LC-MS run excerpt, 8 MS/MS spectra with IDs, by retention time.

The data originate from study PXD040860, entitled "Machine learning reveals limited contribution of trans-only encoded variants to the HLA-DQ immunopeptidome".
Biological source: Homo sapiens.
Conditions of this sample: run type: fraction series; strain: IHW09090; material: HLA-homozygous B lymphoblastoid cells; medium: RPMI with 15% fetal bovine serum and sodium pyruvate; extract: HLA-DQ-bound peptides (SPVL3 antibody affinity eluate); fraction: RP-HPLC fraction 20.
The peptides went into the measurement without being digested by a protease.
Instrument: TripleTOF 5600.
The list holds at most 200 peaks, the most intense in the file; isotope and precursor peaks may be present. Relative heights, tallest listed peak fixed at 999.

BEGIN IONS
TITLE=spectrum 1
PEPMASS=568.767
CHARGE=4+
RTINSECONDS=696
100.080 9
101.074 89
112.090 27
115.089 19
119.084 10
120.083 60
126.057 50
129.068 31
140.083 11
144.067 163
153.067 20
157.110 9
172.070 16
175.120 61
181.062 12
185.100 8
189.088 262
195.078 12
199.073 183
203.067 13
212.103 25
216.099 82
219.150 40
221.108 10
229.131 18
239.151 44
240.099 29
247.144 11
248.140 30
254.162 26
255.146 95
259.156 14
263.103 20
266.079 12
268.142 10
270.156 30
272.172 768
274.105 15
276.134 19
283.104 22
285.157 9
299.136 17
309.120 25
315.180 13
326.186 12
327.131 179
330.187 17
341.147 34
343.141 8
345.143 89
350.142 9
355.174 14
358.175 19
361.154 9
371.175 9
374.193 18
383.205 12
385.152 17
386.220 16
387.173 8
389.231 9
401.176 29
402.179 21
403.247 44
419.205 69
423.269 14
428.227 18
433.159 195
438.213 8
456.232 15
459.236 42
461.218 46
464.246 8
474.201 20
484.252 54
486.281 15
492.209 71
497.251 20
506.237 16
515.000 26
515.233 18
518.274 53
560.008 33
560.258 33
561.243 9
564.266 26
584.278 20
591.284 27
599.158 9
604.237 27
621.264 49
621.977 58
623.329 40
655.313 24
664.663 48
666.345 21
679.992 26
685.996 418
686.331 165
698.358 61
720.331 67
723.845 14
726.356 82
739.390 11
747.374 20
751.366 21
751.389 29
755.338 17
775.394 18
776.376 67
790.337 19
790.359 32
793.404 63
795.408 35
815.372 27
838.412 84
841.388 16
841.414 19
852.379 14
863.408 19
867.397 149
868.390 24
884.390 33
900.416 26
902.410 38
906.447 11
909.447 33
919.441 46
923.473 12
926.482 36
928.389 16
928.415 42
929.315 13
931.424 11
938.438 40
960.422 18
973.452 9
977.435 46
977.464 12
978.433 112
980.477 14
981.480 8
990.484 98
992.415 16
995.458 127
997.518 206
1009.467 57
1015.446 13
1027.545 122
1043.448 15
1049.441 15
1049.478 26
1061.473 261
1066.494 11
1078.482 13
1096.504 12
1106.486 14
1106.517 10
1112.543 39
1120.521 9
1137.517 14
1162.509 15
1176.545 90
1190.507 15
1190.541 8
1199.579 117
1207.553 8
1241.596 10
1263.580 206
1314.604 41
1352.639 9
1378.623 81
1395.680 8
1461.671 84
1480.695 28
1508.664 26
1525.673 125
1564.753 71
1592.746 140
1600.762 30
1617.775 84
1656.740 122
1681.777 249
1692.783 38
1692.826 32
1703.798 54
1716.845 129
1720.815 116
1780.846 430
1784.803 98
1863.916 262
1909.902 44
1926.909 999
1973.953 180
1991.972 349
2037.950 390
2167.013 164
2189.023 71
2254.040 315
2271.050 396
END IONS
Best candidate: DTQFVRFDSDAASQRM(ox)EPR
Match probability: 99%
Runners-up: none
Identified fragments: 120.08 -> imm. F, 157.11 -> y1-H2O+, 175.12 -> y1+, 189.09 -> a2+, 199.07 -> b2-H2O+, 254.16 -> y2-H2O+, 255.15 -> y2-NH3+, 272.17 -> y2+, 274.11 -> internal SDA, 327.13 -> b3-H2O+, 345.14 -> b3+, 358.18 -> internal AASQ, 374.19 -> b6++, 383.21 -> y3-H2O+, 403.25 -> internal FVR, 419.21 -> internal RFD, 474.20 -> b4-H2O+, 484.25 -> y4-CH4SO+, 492.21 -> b4+, 506.24 -> internal RFDS, 518.27 -> internal VRFD, 561.24 -> internal QRM(ox)E, 564.27 -> precursor-H2O++++, 591.28 -> b5+, 686.00 -> y17+++, 686.33 -> y17+++ isotope, 747.37 -> b6+, 841.39 -> y14++, 902.41 -> y7-NH3+, 919.44 -> y7+, 926.48 -> y8-CH4SO+, 973.45 -> y8-NH3+, 981.48 -> a8+, 990.48 -> y8+, 997.52 -> y9-CH4SO+, 1009.47 -> b8+, 1049.48 -> b18++, 1078.48 -> b9-H2O+, 1096.50 -> b9+, 1112.54 -> y10-CH4SO+, 1176.55 -> y10+, 1199.58 -> y11-CH4SO+, 1263.58 -> y11+, 1314.60 -> y12-CH4SO+, 1378.62 -> y12+, 1461.67 -> y13-CH4SO+, 1508.66 -> y13-NH3+, 1525.67 -> y13+, 1617.78 -> y14-CH4SO+, 1681.78 -> y14+, 1716.85 -> y15-CH4SO+, 1780.85 -> y15+, 1863.92 -> y16-CH4SO+, 1909.90 -> y16-H2O+, 1991.97 -> y17-CH4SO+, 2037.95 -> y17-H2O+

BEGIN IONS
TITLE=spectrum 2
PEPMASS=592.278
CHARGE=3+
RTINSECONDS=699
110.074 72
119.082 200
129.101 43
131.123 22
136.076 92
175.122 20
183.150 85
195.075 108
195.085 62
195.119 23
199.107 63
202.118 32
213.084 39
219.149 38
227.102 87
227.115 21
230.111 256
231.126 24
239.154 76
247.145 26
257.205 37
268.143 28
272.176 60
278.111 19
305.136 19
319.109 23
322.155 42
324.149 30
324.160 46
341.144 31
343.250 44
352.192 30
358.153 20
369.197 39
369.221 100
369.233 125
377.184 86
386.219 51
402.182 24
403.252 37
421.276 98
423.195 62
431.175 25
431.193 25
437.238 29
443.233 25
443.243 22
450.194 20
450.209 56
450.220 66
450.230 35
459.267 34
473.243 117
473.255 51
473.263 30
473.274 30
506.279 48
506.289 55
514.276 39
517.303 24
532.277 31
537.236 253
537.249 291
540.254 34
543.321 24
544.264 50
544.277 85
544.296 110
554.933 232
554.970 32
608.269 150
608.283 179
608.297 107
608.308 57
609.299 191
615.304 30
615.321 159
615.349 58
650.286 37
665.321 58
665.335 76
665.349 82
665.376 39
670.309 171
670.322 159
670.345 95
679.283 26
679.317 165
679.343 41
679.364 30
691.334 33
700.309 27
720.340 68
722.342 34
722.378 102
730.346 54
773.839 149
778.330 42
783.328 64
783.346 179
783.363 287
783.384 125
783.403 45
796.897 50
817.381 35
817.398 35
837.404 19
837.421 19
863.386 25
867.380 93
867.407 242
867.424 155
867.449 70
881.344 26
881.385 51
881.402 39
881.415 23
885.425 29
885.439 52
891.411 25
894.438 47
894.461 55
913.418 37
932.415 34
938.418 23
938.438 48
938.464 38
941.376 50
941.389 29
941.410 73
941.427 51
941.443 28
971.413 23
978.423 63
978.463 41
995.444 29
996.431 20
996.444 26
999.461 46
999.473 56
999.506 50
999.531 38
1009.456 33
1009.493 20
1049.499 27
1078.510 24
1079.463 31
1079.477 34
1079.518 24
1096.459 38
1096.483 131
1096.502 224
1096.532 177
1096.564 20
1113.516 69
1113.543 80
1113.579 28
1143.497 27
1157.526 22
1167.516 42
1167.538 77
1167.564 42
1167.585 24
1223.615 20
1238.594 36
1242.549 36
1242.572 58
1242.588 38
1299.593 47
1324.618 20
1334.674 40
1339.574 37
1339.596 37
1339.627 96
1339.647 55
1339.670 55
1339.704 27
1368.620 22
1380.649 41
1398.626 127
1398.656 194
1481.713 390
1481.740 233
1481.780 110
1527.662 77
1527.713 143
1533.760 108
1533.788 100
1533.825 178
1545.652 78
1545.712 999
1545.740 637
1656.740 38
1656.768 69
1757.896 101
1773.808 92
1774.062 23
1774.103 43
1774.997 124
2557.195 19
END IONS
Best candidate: TQFVRFDSDAASQRM(ox)
Match probability: 99%
Runners-up: none
Identified fragments: 202.12 -> a2+, 213.08 -> b2-NH3+, 230.11 -> b2+, 322.16 -> y2+, 377.18 -> b3+, 443.23 -> internal ASQR, 450.21 -> y3+, 473.24 -> y4-CH4SO+, 537.25 -> y4+, 540.25 -> b9-NH3++, 608.28 -> y5+, 615.32 -> b5-NH3+, 650.29 -> y11++, 679.32 -> y6+, 730.35 -> y7-CH4SO+, 817.38 -> y8-CH4SO+, 837.40 -> y14++, 881.39 -> y8+, 894.44 -> b7+, 1078.51 -> b9-H2O+, 1079.48 -> b9-NH3+, 1079.52 -> b9-H2O+ isotope, 1096.50 -> b9+, 1167.54 -> b10+, 1238.59 -> b11+, 1299.59 -> y11+, 1380.65 -> y12-H2O+, 1398.66 -> y12+, 1481.71 -> y13-CH4SO+, 1527.71 -> y13-H2O+, 1545.71 -> y13+, 1656.77 -> y14-NH3+

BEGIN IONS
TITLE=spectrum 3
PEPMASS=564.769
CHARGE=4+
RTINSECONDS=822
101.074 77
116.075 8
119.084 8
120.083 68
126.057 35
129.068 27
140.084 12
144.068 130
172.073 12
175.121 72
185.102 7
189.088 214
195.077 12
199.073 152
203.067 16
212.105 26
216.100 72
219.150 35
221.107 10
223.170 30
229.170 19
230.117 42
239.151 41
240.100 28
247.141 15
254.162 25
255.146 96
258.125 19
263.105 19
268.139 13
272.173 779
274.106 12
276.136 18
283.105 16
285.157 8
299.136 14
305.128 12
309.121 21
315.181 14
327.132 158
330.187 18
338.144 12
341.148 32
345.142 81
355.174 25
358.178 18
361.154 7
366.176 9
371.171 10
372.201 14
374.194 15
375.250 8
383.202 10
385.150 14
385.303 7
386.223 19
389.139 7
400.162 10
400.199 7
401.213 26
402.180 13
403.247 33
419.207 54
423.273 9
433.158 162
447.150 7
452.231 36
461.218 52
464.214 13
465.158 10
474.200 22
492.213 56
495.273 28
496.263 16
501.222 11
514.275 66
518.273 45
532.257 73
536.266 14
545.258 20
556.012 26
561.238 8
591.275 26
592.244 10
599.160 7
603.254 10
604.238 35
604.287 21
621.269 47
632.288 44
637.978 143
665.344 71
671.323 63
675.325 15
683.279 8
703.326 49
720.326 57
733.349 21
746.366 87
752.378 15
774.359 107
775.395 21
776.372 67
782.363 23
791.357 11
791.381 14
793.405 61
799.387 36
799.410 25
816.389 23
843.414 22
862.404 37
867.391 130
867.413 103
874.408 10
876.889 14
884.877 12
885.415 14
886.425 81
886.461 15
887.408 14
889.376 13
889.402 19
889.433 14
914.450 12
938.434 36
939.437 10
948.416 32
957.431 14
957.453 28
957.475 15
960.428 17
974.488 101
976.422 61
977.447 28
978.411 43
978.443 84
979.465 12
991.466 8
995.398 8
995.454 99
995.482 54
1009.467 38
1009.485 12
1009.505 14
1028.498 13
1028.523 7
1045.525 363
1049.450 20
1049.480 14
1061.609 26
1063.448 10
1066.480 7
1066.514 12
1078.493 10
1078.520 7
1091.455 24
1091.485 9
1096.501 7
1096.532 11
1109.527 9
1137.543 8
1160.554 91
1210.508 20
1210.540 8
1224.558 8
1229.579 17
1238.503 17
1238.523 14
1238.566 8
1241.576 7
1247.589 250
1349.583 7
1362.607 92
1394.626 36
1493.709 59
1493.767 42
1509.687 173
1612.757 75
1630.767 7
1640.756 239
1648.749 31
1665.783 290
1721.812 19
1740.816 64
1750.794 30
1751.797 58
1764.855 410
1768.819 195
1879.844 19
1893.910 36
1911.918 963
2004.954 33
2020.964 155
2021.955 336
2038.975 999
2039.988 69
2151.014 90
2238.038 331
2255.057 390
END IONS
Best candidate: DTQFVRFDSDAASQRMEPR
Match probability: 99%
Runners-up: none
Identified fragments: 120.08 -> imm. F, 175.12 -> y1+, 189.09 -> a2+, 199.07 -> b2-H2O+, 203.07 -> internal DS, 216.10 -> internal SQ, 254.16 -> y2-H2O+, 255.15 -> y2-NH3+, 263.11 -> internal FD, 272.17 -> y2+, 274.11 -> internal SDA, 276.14 -> internal QF, 327.13 -> b3-H2O+, 345.14 -> b3+, 372.20 -> internal SQR, 374.19 -> b6++, 383.20 -> y3-H2O+, 400.20 -> y6-NH3++, 401.21 -> y3+, 403.25 -> internal FVR, 419.21 -> internal RFD, 452.23 -> y7++, 464.21 -> a4+, 474.20 -> b4-H2O+, 492.21 -> b4+, 518.27 -> internal VRFD, 532.26 -> y4+, 591.28 -> b5+, 637.98 -> y16+++, 799.39 -> y6-NH3+, 874.41 -> y15-NH3++, 886.43 -> y7-NH3+, 957.45 -> y8-NH3+, 974.49 -> y8+, 991.47 -> b8-H2O+, 1009.47 -> b8+, 1028.50 -> y9-NH3+, 1045.53 -> y9+, 1078.49 -> b9-H2O+, 1096.50 -> b9+, 1160.55 -> y10+, 1229.58 -> y11-H2O+, 1247.59 -> y11+, 1362.61 -> y12+, 1509.69 -> y13+, 1648.75 -> y14-NH3+, 1665.78 -> y14+, 1764.86 -> y15+, 1893.91 -> y16-H2O+, 1911.92 -> y16+, 2021.96 -> y17-H2O+

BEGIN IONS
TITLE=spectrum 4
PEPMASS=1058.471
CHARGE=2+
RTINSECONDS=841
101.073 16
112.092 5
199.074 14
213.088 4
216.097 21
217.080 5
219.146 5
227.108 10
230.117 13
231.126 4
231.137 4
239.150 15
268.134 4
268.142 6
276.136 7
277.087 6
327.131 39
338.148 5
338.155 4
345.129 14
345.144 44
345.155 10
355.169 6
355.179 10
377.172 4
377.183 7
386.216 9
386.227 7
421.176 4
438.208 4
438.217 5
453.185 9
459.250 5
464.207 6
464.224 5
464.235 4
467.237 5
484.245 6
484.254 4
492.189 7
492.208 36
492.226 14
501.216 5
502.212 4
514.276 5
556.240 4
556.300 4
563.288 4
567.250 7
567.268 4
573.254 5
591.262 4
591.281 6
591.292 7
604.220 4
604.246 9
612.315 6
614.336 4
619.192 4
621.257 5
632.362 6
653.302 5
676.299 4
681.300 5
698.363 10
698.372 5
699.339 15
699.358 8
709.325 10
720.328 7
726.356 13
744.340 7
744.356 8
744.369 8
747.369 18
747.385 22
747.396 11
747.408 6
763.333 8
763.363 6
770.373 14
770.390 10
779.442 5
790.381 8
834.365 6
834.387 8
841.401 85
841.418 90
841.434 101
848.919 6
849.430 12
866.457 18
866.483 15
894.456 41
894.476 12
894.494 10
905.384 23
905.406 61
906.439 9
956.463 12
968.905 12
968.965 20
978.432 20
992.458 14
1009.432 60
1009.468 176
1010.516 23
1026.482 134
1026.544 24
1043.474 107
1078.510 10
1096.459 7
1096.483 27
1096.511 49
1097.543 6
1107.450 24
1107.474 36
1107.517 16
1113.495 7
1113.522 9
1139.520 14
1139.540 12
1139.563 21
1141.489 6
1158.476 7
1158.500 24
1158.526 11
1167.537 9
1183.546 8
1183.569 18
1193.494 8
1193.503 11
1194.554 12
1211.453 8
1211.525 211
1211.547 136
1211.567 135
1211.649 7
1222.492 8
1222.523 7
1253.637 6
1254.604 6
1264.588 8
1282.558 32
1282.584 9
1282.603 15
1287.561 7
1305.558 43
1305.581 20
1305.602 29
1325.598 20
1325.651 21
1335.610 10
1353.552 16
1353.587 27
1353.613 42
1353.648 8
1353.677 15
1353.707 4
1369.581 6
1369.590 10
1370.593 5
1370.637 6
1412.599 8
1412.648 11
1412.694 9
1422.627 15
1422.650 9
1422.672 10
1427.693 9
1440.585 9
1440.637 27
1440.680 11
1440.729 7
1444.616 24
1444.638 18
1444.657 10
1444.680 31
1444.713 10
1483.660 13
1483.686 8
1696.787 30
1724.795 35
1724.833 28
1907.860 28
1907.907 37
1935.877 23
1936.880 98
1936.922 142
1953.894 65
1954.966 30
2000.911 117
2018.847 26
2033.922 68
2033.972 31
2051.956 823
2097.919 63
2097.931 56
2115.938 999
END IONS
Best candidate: DTQFVRFDSDAASQRM(ox)EP
Match probability: 99%
Runners-up: none
Identified fragments: 199.07 -> b2-H2O+, 217.08 -> b2+, 327.13 -> b3-H2O+, 345.14 -> b3+, 484.25 -> y4-CH4SO+, 492.21 -> b4+, 502.21 -> y9-NH3++, 591.28 -> b5+, 676.30 -> y5+, 699.34 -> y6-CH4SO+, 747.39 -> b6+, 763.33 -> y6+, 834.39 -> y7+, 841.42 -> y8-CH4SO+, 866.46 -> a7+, 894.46 -> b7+, 905.41 -> y8+, 992.46 -> b8-NH3+, 1009.47 -> b8+, 1026.48 -> precursor-CH4SO++, 1043.47 -> y10-CH4SO+, 1078.51 -> b9-H2O+, 1096.51 -> b9+, 1107.47 -> y10+, 1158.50 -> y11-CH4SO+, 1183.55 -> a10+, 1193.50 -> b10-H2O+, 1211.53 -> b10+, 1222.49 -> y11+, 1282.56 -> b11+, 1335.61 -> b12-H2O+, 1353.61 -> b12+, 1369.59 -> y12+, 1370.59 -> y12+ isotope, 1412.65 -> a13+, 1422.63 -> b13-H2O+, 1440.64 -> b13+, 1724.80 -> b15+, 1936.88 -> b17-CH4SO+, 1936.92 -> y17-CH4SO+, 2000.91 -> b17+, 2115.94 -> precursor+

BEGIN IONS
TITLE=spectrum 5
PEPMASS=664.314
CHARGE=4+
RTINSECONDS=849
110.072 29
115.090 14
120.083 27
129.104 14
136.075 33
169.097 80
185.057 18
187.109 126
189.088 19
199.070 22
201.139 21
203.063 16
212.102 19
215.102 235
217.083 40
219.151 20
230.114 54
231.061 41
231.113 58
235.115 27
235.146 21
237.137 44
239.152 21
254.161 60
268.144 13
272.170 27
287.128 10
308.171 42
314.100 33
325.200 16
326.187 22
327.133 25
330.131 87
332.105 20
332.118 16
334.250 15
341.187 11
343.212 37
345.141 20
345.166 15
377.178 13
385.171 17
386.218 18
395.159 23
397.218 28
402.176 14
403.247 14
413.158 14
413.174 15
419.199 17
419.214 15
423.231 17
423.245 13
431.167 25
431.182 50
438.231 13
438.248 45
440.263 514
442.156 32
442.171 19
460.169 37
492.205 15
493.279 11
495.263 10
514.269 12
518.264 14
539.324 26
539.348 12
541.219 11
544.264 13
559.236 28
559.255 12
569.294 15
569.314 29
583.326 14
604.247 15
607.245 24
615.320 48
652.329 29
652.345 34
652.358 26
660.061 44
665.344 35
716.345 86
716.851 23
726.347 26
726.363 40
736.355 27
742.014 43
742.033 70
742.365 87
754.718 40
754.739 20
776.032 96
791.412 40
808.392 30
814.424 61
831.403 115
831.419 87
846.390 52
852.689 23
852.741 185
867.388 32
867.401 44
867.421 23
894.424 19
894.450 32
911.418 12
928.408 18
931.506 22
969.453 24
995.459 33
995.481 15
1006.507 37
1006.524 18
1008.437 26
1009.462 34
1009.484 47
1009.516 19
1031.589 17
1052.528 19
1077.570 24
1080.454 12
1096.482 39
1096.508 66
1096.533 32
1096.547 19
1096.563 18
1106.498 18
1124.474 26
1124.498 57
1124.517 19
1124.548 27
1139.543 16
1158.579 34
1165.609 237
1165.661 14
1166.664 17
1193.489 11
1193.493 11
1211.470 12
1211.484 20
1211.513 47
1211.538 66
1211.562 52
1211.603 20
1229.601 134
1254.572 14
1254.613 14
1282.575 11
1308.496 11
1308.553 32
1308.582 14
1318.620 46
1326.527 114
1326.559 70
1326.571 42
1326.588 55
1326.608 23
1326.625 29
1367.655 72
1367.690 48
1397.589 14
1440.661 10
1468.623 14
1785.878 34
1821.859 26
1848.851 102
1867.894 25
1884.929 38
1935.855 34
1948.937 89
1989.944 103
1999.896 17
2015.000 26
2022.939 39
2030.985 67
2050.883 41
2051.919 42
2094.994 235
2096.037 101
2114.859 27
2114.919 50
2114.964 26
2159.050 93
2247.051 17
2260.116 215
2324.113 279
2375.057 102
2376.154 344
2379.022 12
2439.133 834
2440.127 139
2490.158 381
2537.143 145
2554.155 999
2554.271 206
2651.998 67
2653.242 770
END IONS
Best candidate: VDDTQFVRFDSDAASQRM(ox)EPRAP
Match probability: 99%
Runners-up: none
Identified fragments: 120.08 -> imm. F, 169.10 -> y2-H2O+, 187.11 -> y2+, 215.10 -> b2+, 325.20 -> y3-H2O+, 326.19 -> y3-NH3+, 330.13 -> b3+, 343.21 -> y3+, 413.17 -> b4-H2O+, 423.25 -> y4-NH3+, 431.18 -> b4+, 440.26 -> y4+, 541.22 -> b5-H2O+, 544.26 -> y9++, 559.24 -> b5+, 569.31 -> y5+, 615.32 -> y11++, 652.35 -> y6-CH4SO+, 660.06 -> precursor-NH3++++, 716.35 -> y6+, 742.03 -> y19+++, 742.37 -> y19+++ isotope, 1158.58 -> y10+, 1165.61 -> y11-CH4SO+, 1211.56 -> y21-H2O++, 1211.60 -> y11-H2O+, 1229.60 -> y11+, 1326.63 -> y12-H2O+, 1785.88 -> y16-CH4SO+, 1948.94 -> y17+, 2096.04 -> y18+, 2376.15 -> y21-CH4SO+, 2537.14 -> y22-H2O+

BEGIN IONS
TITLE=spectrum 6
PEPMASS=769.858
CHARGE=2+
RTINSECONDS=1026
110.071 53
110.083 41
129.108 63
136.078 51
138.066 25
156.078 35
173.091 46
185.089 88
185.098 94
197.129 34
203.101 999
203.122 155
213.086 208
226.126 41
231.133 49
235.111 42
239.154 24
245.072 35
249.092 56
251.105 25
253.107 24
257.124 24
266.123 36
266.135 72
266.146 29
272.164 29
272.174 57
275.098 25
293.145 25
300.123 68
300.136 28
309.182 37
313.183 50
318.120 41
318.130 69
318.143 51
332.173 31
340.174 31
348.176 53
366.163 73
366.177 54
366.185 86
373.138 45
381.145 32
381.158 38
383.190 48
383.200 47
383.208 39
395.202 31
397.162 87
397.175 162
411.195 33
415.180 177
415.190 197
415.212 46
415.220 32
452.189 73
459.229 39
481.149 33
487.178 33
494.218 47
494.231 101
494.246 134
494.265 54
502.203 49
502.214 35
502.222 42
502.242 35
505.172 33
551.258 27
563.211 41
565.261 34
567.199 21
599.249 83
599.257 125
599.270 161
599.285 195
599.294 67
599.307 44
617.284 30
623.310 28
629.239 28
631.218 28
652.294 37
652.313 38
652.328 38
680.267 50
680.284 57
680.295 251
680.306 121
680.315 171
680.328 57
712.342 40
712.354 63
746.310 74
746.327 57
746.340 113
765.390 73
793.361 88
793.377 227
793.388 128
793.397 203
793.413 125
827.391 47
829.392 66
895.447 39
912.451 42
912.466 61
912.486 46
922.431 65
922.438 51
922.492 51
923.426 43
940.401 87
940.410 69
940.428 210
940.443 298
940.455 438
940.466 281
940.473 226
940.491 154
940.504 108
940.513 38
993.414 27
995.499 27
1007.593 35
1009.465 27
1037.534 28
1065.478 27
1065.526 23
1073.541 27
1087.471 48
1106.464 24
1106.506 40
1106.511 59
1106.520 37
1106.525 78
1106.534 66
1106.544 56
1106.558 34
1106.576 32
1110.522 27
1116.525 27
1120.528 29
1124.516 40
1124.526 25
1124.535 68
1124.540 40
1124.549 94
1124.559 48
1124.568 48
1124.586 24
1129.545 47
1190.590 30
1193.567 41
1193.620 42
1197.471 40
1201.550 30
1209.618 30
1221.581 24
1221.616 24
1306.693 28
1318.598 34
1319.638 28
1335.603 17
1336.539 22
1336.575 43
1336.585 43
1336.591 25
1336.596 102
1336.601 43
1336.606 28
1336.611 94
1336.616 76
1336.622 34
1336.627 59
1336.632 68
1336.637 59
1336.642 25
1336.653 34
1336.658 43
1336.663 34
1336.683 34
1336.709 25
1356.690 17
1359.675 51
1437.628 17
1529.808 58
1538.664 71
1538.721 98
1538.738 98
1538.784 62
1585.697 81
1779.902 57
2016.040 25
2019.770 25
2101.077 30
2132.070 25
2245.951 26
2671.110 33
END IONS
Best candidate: LDHQGELFPSPDPS
Match probability: 99%
Runners-up: none
Identified fragments: 110.07 -> imm. H, 185.09 -> y2-H2O+, 203.10 -> y2+, 300.12 -> y3-H2O+, 318.13 -> y3+, 366.18 -> b3+, 397.18 -> y4-H2O+, 415.18 -> y4+, 452.19 -> internal HQGE, 494.23 -> b4+, 502.21 -> y5+, 551.26 -> b5+, 599.27 -> y6+, 680.30 -> b6+, 746.34 -> y7+, 765.39 -> a7+, 793.39 -> b7+, 912.45 -> a8+, 922.44 -> b8-H2O+, 940.46 -> b8+, 1106.53 -> b10-H2O+, 1124.54 -> b10+, 1221.58 -> b11+, 1318.60 -> b12-H2O+, 1336.62 -> b12+, 1538.72 -> precursor+

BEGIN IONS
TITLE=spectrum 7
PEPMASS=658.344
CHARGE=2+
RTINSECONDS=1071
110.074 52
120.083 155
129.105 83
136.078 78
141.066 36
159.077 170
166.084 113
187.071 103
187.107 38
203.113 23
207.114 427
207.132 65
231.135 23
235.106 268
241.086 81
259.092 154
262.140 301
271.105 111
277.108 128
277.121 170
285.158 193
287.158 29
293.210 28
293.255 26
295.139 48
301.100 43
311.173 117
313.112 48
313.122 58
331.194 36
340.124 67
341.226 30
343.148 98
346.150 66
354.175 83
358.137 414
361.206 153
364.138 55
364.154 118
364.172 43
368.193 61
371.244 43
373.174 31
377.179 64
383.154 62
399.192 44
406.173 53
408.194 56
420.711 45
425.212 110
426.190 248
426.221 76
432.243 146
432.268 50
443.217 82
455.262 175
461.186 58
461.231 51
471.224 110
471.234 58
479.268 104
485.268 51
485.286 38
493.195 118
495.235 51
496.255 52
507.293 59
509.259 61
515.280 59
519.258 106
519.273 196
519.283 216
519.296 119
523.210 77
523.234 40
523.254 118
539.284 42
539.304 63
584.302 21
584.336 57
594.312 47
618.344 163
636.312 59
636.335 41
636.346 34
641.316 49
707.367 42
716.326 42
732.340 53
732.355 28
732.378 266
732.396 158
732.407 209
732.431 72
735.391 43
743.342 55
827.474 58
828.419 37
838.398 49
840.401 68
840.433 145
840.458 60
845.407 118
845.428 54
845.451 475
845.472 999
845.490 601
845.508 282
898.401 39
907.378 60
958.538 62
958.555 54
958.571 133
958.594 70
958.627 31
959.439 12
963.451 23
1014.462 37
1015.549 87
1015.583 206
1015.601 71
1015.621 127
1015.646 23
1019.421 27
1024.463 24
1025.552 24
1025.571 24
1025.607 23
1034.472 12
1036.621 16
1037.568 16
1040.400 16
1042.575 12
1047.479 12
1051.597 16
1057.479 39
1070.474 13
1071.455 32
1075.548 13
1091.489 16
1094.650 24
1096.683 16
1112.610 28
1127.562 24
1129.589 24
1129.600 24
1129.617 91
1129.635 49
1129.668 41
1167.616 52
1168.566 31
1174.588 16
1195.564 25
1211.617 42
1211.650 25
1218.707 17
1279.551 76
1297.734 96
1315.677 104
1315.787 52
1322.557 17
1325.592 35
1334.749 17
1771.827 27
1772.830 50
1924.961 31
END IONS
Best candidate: DANGILNVSAVDK
Match probability: 99%
Runners-up: none
Identified fragments: 159.08 -> a2+, 187.07 -> b2+, 262.14 -> y2+, 340.12 -> b4-H2O+, 358.14 -> b4+, 361.21 -> y3+, 373.17 -> internal SAVD, 432.24 -> y4+, 471.22 -> b5+, 519.27 -> y5+, 584.30 -> b6+, 618.34 -> y6+, 732.40 -> y7+, 827.47 -> y8-H2O+, 845.47 -> y8+, 958.56 -> y9+, 1015.58 -> y10+, 1112.61 -> y11-NH3+, 1129.62 -> y11+, 1315.68 -> precursor+

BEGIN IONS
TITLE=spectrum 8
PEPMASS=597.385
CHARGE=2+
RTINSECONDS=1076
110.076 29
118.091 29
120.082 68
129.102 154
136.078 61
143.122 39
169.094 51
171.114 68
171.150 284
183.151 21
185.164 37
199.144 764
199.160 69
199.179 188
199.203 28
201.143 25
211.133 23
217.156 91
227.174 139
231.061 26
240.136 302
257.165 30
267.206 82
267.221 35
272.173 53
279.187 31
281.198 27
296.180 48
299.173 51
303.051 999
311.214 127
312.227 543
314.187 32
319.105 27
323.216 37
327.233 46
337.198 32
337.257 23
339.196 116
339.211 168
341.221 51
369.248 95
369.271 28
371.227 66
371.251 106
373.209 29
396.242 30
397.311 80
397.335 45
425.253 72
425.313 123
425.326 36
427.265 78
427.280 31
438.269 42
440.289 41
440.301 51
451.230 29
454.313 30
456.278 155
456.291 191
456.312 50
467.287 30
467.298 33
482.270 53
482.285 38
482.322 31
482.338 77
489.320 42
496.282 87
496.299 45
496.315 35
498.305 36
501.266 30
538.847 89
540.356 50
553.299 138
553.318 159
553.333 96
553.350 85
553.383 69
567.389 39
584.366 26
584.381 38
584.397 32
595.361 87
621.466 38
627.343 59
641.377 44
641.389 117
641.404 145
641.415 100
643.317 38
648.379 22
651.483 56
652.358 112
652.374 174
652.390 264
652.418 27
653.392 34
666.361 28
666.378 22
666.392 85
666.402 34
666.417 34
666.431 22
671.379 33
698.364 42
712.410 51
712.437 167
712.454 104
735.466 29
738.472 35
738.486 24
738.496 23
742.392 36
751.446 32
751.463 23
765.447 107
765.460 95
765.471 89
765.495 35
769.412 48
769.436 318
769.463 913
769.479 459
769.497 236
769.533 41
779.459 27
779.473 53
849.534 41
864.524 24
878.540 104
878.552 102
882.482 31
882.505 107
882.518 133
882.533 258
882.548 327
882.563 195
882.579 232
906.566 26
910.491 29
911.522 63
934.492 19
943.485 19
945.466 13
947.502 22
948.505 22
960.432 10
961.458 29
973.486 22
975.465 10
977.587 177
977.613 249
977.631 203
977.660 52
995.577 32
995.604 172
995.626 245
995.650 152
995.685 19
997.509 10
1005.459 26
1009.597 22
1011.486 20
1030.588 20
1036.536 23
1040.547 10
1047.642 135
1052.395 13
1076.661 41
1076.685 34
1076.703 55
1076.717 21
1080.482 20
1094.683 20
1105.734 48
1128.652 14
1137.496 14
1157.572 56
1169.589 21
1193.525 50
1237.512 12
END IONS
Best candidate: VVIIGAGKPAAVV
Match probability: 99%
Runners-up: none
Identified fragments: 171.15 -> a2+, 199.14 -> b2+, 217.16 -> y2+, 240.14 -> internal PAA, 299.17 -> internal IGAG, 312.23 -> b3+, 341.22 -> y4-H2O+, 425.31 -> b4+, 456.28 -> y5+, 482.34 -> b5+, 489.32 -> b11++, 538.85 -> b12++, 553.38 -> b6+, 584.38 -> y6+, 641.40 -> y7+, 712.44 -> y8+, 738.49 -> b8+, 769.46 -> y9+, 882.55 -> y10+, 906.57 -> b10+, 977.61 -> b11+, 995.63 -> y11+, 1076.70 -> b12+, 1094.68 -> y12+